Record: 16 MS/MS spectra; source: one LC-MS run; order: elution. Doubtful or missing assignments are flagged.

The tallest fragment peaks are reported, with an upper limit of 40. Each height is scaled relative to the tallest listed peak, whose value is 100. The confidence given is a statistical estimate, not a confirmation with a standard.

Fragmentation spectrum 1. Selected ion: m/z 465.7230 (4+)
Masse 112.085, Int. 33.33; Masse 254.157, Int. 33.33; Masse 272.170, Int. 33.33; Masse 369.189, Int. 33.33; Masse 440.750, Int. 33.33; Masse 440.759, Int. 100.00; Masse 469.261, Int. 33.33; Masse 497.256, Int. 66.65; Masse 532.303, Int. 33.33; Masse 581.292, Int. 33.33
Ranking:
#1 RPDGASDNS[+79.9663]PAAARPAAR	tentative, 50%
#2 RPDGAS[+79.9663]DNSPAAARPAAR	doubtful, 10%
Too few site-determining ions to place the modification firmly.
Precursor neutral mass: 1858.863 Da
Fragment ions for the first candidate: 440.76 is y9^2+; 497.26 is b5; 254.16 is b2; 369.19 is b3

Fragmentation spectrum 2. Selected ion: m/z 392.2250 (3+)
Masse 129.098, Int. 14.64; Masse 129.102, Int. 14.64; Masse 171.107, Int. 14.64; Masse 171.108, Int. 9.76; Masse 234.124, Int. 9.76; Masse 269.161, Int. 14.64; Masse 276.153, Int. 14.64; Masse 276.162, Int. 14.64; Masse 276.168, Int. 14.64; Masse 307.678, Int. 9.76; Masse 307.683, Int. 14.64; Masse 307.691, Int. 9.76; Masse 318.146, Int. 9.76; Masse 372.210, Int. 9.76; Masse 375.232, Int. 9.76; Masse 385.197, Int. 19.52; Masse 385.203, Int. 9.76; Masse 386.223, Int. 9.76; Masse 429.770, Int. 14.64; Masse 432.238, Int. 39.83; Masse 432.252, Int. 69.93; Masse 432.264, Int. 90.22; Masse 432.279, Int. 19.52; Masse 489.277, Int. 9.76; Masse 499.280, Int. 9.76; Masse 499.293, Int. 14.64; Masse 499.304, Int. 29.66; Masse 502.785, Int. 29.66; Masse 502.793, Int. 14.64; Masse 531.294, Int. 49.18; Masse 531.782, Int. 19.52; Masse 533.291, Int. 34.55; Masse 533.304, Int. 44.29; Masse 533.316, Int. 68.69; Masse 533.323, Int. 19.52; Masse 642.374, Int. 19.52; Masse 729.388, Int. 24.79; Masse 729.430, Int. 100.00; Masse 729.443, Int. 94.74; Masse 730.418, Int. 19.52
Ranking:
#1 LGM[+15.9949]KPVTGVTR	confident, 99%
Bond coverage: 8 of 10
Taxon: Chlamydomonas reinhardtii
Precursor neutral mass: 1173.653 Da
Fragment ions: 729.43 is y7; 432.25 is y4; 531.29 is y10^2+; 533.30 is y5; 502.79 is y9^2+; 642.37 is b6; 276.17 is y2; 307.68 is y6-18^2+; 499.29 is y10-64^2+; 318.15 is b3; 372.21 is b7^2+; 375.23 is y3; 386.22 is precursor-18^3+

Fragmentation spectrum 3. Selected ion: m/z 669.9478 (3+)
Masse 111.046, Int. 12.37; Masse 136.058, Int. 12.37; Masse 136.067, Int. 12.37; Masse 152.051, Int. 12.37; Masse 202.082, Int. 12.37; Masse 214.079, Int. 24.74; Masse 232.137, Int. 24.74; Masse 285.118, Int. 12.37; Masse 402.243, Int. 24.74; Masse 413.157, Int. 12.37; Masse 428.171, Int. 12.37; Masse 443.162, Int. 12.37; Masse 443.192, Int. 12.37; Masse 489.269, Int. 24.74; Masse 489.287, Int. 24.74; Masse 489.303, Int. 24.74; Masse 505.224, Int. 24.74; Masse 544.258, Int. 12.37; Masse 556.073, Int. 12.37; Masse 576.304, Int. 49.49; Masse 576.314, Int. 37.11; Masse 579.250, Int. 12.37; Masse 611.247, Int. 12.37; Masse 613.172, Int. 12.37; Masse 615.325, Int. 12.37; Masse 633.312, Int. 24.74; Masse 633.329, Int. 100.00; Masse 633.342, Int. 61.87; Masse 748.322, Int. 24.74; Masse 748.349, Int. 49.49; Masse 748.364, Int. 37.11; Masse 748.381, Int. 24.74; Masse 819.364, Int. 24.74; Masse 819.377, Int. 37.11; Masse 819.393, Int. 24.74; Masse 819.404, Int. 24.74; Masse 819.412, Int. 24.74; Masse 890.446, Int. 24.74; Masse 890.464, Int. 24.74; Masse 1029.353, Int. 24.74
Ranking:
#1 TSGTNTSSSGS[+79.9663]AAADGSSVAGR	tentative, 40%
#2 T[+79.9663]SGTNTSSSGSAAADGSSVAGR	doubtful, 10%
#3 TS[+79.9663]GTNTSSSGSAAADGSSVAGR	doubtful, 10%
#4 TSGT[+79.9663]NTSSSGSAAADGSSVAGR	doubtful, 5%
Too few site-determining ions to place the modification firmly.
Precursor neutral mass: 2006.822 Da
Fragment ions for the first candidate: 633.33 is y7; 576.31 is y6; 748.36 is y8; 232.14 is y2; 402.24 is y4; 489.27 is y5; 819.39 is y9; 890.45 is y10; 1029.35 is b11-18; 443.19 is b5-18; 544.26 is y13-98^2+; 615.33 is y7-18

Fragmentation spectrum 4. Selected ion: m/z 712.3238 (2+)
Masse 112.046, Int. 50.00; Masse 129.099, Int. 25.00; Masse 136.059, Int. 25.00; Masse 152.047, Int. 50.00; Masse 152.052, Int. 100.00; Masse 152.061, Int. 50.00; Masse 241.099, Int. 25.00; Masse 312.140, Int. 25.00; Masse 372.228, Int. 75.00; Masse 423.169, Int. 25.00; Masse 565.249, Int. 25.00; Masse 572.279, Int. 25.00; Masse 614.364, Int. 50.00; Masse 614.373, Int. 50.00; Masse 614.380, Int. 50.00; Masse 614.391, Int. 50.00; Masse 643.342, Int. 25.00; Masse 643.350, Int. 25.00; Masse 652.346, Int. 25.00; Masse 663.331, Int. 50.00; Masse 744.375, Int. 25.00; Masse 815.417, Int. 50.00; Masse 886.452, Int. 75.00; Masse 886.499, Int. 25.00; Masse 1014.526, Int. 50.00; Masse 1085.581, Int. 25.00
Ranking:
#1 NGS[+79.9663]AGAAATAEAPGAK	fairly confident, 90%
Bond coverage: 6 of 15
Taxon: Chlamydomonas reinhardtii
Precursor neutral mass: 1422.633 Da
Fragment ions: 372.23 is y4; 886.45 is y10; 663.33 is precursor-98^2+; 815.42 is y9; 1014.53 is y12; 643.34 is y7; 744.38 is y8

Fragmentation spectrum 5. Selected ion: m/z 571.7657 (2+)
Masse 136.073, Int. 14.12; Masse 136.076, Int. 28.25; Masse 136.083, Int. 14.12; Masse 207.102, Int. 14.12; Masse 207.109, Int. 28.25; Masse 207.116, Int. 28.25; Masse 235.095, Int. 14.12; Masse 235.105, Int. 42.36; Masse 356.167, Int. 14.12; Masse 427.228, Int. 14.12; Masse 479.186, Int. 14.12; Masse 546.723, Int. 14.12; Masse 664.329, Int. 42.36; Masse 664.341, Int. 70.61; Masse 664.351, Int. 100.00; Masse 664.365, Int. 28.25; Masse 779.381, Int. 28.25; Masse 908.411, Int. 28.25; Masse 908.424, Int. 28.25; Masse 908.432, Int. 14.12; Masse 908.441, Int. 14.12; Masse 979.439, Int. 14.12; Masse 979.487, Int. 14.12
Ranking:
#1 YAEDPYTGAR	fairly confident, 90%
Bond coverage: 4 of 9
Taxon: Chlamydomonas reinhardtii
Precursor neutral mass: 1141.517 Da
Fragment ions: 664.34 is y6; 235.11 is b2; 136.08 is Y immonium; 207.12 is a2; 779.38 is y7; 908.41 is y8; 479.19 is b4; 979.44 is y9

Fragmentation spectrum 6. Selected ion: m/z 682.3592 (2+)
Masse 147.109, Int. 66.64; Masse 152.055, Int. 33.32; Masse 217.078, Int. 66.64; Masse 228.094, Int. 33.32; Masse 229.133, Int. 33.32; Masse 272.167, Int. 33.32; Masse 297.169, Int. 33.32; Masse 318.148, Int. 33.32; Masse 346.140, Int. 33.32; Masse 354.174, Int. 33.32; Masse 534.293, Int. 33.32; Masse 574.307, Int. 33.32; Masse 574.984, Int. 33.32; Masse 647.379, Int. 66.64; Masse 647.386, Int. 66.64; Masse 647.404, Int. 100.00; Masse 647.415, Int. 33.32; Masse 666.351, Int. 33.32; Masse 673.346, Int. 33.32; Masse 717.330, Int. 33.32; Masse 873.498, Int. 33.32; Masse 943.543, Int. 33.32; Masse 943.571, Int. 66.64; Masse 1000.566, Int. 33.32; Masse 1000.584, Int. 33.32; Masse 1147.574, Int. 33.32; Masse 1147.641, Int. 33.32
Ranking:
#1 SEFGPAQPFKGAK	fairly confident, 90%
Bond coverage: 4 of 12
Taxon: Chlamydomonas reinhardtii
Precursor neutral mass: 1362.704 Da
Fragment ions: 217.08 is b2; 647.39 is y6; 346.14 is b3-18; 574.31 is y11^2+; 673.35 is precursor-18^2+; 717.33 is b7; 943.54 is y9; 1000.57 is y10; 1147.64 is y11

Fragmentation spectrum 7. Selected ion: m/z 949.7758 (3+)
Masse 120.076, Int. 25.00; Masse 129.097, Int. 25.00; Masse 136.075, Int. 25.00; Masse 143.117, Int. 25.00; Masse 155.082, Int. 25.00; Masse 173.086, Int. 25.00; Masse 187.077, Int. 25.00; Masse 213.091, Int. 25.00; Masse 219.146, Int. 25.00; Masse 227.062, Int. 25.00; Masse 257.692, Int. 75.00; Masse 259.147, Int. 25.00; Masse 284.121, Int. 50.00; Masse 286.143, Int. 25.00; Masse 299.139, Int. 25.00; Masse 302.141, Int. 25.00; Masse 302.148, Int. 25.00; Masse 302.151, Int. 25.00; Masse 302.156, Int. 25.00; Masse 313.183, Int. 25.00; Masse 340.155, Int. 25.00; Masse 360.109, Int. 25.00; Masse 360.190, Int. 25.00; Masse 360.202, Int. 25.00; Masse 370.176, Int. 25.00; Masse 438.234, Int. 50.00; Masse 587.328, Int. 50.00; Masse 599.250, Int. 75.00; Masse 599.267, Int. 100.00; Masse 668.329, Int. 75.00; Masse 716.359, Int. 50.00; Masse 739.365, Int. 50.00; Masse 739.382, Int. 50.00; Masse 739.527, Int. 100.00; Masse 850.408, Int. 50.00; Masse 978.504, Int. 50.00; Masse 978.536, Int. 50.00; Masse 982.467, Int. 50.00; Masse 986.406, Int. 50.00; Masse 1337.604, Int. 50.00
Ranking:
#1 DGLPEGVTDPPGFVEDEDYVELNGQR	fairly confident, 90%
Bond coverage: 8 of 25
Taxon: Chlamydomonas reinhardtii
Precursor neutral mass: 2846.306 Da
Fragment ions: 599.27 is int(PEGVTD); 668.33 is b7; 587.33 is y5; 716.36 is y6; 978.50 is y8; 982.47 is y17^2+; 1337.60 is y11; 136.08 is Y immonium; 286.14 is b3; 302.15 is int(PGF); 360.11 is int(DED); 360.20 is y3

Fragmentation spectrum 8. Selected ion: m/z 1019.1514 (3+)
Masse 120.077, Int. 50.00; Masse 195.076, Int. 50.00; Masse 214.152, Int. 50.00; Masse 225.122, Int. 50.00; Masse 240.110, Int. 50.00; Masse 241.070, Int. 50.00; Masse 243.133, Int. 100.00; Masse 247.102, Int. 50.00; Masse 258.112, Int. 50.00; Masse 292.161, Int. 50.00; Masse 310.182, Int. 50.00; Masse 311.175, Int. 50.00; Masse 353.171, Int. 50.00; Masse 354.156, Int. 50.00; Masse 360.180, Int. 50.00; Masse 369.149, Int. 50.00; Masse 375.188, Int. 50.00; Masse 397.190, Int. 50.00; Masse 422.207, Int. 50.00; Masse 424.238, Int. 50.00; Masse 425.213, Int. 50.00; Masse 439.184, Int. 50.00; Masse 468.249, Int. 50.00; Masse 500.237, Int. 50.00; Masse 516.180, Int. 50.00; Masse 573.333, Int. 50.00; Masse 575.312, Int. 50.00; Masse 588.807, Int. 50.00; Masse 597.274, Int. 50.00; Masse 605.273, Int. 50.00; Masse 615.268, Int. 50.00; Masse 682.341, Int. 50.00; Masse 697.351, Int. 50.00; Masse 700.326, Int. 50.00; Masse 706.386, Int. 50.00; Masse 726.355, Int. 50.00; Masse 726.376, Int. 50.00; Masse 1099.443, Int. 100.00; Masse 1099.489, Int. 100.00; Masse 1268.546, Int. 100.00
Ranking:
#1 QIEEQM[+15.9949]VLEAELQETGLDQEEEGTYK	tentative, 60%
Precursor neutral mass: 3054.432 Da
Fragment ions: 1099.49 is b9-17; 1268.55 is y11; 214.15 is a2; 225.12 is b2-17; 310.18 is y2; 468.25 is y4; 500.24 is b4; 597.27 is y10-18^2+

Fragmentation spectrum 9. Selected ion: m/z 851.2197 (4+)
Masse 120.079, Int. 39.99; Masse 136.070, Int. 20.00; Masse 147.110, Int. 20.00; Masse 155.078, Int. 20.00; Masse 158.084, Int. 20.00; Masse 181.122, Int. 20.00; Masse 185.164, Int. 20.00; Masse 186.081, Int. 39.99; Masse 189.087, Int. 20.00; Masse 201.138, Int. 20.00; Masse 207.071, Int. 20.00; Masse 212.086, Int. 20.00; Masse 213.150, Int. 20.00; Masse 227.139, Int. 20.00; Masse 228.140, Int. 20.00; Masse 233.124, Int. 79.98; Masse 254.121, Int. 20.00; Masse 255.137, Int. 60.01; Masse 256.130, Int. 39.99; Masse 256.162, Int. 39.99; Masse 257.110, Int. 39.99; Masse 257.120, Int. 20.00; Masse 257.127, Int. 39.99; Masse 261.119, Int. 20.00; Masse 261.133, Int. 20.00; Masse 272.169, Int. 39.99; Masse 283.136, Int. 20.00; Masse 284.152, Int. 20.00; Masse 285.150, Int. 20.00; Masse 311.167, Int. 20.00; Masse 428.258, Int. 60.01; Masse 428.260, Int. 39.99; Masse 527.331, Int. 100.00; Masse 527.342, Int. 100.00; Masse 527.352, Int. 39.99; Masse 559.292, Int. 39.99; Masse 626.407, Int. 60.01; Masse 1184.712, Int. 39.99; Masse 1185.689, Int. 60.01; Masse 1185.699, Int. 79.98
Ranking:
#1 ANALAGTAPGTSTSGPAEPIKDPIPYANLVVGVPR	tentative, 60%
Precursor neutral mass: 3400.850 Da
Fragment ions: 527.33 is y5; 626.41 is y6; 257.13 is b3; 272.17 is y2; 428.26 is y4

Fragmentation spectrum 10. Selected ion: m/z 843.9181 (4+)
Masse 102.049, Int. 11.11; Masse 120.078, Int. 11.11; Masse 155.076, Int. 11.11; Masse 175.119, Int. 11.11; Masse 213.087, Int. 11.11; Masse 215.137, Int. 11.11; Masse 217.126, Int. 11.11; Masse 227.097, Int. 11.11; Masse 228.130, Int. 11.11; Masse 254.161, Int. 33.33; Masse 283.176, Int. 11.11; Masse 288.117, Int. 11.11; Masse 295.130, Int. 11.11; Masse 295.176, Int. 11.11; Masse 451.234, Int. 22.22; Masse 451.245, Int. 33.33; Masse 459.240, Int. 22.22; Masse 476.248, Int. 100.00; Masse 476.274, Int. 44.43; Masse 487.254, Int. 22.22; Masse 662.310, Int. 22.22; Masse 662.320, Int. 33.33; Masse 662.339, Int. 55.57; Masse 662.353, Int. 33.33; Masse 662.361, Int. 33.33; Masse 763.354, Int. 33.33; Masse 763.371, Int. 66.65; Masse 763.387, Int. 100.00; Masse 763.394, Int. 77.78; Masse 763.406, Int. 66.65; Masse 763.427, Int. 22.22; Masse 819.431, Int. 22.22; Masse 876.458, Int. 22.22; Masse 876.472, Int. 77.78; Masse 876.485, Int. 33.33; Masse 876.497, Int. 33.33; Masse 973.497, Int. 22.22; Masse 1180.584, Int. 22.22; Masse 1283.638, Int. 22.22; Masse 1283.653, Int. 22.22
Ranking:
#1 RPGS[+79.9663]APPQAEVLPGS[+79.9663]PM[+15.9949]GPPAVNLITGEPFGR	fairly confident, 90%
Bond coverage: 5 of 31
Taxon: Chlamydomonas reinhardtii
Precursor neutral mass: 3371.643 Da
Fragment ions: 763.37 is y7; 254.16 is b2; 451.25 is b5-98; 662.32 is y6; 459.24 is y4-17; 487.25 is b10-98^2+; 876.46 is y8; 973.50 is b10-98; 175.12 is y1; 288.12 is int(TGE)

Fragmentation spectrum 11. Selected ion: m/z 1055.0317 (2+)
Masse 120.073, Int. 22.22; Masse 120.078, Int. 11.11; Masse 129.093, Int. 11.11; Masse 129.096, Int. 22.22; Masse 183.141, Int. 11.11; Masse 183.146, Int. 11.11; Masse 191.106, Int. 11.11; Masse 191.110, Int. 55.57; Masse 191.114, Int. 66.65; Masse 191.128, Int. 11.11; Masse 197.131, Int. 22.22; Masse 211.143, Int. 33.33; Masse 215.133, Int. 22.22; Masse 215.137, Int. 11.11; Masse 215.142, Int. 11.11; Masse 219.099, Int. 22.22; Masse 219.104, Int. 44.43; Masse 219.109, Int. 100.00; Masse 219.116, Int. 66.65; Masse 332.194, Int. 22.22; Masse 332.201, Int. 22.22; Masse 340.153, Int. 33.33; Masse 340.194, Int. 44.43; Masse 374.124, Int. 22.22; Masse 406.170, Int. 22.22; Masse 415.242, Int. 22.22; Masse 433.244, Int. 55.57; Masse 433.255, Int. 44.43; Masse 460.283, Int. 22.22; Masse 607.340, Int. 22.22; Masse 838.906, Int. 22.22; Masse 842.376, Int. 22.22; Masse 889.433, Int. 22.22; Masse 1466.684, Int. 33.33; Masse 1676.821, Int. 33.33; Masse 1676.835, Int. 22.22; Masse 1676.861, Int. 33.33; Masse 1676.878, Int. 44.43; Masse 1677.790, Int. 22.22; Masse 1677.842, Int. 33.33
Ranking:
#1 AFLTPLEEDEEVEFEIAK	fairly confident, 90%
Bond coverage: 6 of 17
Taxon: Chlamydomonas reinhardtii
Precursor neutral mass: 2108.049 Da
Fragment ions: 219.12 is b2; 433.24 is b4; 1466.68 is y12; 1676.82 is y14; 332.19 is b3; 374.12 is int(EED); 415.24 is b4-18; 460.28 is y4; 607.34 is y5; 838.91 is y14^2+; 889.43 is y15^2+; 120.08 is F immonium

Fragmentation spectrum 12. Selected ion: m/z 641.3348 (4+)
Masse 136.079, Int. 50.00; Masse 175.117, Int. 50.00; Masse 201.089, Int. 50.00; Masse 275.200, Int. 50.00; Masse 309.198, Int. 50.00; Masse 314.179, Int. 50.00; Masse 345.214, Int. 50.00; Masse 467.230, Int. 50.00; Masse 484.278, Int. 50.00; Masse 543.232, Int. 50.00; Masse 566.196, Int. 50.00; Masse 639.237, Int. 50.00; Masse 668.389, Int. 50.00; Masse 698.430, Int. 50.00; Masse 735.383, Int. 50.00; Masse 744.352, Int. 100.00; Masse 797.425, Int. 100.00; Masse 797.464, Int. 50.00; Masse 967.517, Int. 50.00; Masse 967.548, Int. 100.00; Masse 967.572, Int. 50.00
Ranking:
#1 VEAELSDYSVSSVTQGIEALAHTR	fairly confident, 90%
Bond coverage: 6 of 23
Taxon: Chlamydomonas reinhardtii
Precursor neutral mass: 2561.310 Da
Fragment ions: 744.35 is b7; 797.43 is y7; 175.12 is y1; 467.23 is y4-17; 484.28 is y9^2+; 668.39 is y6; 735.38 is y14^2+; 967.52 is y9

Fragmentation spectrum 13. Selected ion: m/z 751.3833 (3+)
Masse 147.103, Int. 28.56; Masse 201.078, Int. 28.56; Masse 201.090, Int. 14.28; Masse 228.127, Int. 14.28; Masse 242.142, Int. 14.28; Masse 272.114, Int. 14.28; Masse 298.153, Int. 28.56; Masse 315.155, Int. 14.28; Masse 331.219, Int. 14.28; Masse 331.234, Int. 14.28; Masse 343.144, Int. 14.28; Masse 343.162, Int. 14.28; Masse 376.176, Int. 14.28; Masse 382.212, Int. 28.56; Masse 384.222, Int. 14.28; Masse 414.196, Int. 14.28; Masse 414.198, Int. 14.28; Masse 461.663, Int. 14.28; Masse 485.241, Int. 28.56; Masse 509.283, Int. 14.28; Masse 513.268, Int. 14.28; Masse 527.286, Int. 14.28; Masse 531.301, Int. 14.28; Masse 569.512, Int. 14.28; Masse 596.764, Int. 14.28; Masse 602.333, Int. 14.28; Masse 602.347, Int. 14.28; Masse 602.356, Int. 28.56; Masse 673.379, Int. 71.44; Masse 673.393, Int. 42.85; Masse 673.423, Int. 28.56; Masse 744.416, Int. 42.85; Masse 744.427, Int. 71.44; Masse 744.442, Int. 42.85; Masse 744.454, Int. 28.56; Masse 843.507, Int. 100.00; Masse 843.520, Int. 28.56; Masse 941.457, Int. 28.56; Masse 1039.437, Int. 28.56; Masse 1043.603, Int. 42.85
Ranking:
#1 S[+79.9663]GSREQSVAGVAEAVAAAEAALK	tentative, 40%
#2 SGSREQS[+79.9663]VAGVAEAVAAAEAALK	doubtful, 30%
#3 SGS[+79.9663]REQSVAGVAEAVAAAEAALK	doubtful, 15%
Too few site-determining ions to place the modification firmly.
Taxon: Chlamydomonas reinhardtii
Precursor neutral mass: 2251.128 Da
Fragment ions for the first candidate: 843.51 is y9; 744.43 is y8; 673.39 is y7; 941.46 is b10-98; 1039.44 is b10; 331.23 is y3; 343.16 is int(AAAE); 596.76 is b12-17^2+; 602.35 is y6

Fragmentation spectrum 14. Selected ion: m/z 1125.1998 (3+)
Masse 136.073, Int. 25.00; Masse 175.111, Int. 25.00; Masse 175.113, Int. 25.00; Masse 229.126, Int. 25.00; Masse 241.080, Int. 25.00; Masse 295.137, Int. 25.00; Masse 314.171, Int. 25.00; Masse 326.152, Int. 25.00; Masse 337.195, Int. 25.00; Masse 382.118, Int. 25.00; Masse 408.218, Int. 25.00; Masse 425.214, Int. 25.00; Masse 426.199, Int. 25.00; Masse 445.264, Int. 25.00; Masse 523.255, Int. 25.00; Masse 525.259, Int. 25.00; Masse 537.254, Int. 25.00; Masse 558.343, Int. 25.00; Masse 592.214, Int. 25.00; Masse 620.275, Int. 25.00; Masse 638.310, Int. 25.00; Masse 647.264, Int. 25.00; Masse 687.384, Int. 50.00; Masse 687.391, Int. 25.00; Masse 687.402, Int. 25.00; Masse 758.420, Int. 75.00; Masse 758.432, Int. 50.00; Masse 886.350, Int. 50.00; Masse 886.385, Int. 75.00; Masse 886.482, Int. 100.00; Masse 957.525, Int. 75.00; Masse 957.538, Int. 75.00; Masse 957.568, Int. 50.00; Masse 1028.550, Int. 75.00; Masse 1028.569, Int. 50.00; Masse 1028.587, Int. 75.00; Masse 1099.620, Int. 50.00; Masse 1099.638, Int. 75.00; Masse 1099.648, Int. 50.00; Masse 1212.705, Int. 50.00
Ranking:
#1 GGAAS[+79.9663]PGGT[+79.9663]PAPPAAADGGGEAAAAALAAAQAELAQAR	tentative, 60%
Precursor neutral mass: 3372.578 Da
Fragment ions: 886.48 is y8; 758.42 is y7; 957.53 is y9; 1028.55 is y10; 687.38 is y6; 886.35 is b11-98; 229.13 is y2-17; 326.15 is b5-98; 426.20 is int(PAAAD); 523.26 is int(PPAAAD); 537.25 is b8-98; 558.34 is y5

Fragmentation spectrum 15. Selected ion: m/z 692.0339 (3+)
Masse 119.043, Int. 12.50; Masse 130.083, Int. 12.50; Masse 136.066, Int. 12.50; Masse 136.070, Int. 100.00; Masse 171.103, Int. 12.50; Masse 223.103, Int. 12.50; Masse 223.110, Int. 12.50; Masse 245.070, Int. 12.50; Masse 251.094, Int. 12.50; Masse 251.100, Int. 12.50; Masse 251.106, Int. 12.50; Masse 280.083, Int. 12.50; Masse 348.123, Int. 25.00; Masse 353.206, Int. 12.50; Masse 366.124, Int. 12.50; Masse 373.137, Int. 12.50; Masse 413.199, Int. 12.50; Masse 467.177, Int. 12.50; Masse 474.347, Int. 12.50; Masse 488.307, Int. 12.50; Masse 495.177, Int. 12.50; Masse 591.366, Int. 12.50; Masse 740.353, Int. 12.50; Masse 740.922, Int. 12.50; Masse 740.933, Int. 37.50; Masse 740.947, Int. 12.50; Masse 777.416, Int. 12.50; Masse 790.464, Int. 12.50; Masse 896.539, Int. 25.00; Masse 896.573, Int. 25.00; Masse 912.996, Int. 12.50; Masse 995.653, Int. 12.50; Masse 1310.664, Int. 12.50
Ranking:
#1 YSDEVGIEDAVHTALLTLK	fairly confident, 90%
Bond coverage: 5 of 18
Taxon: Chlamydomonas reinhardtii
Precursor neutral mass: 2073.080 Da
Fragment ions: 348.12 is b3-18; 896.57 is y8; 223.11 is a2; 251.10 is b2; 366.12 is b3; 467.18 is a4; 495.18 is b4; 740.92 is y14^2+; 790.46 is y15^2+

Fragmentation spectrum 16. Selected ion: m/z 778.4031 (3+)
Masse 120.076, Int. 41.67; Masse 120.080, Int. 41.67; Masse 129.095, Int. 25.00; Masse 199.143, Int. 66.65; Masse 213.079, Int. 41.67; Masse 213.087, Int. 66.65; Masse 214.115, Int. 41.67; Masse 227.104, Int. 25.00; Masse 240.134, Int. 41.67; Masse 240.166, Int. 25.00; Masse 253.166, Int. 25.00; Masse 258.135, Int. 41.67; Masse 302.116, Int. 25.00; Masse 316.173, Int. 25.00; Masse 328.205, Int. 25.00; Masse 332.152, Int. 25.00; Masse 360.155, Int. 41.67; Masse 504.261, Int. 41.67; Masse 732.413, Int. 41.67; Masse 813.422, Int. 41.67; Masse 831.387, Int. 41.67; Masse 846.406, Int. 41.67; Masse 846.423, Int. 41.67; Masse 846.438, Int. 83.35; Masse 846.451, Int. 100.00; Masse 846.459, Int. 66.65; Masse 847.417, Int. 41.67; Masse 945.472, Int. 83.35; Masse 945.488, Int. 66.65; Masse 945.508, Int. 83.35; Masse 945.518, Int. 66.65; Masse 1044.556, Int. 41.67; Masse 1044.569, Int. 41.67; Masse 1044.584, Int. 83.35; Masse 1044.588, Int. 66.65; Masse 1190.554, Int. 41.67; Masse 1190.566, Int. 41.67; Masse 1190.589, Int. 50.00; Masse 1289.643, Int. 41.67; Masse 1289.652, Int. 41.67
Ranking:
#1 GIAGGM[+15.9949]SAGLPDFVVVNLDDLEK	fairly confident, 90%
Bond coverage: 6 of 22
Taxon: Chlamydomonas reinhardtii
Precursor neutral mass: 2332.187 Da
Fragment ions: 945.49 is y8; 120.08 is F immonium; 504.26 is y4; 831.39 is b10; 846.42 is y7; 1044.56 is y9; 1190.55 is b13; 1289.64 is b14

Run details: The sample was taken from Chlamydomonas reinhardtii. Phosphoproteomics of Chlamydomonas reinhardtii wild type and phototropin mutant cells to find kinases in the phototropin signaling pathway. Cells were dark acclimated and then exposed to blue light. Digestion of the proteins employed trypsin. Analysis was carried out on TripleTOF 5600.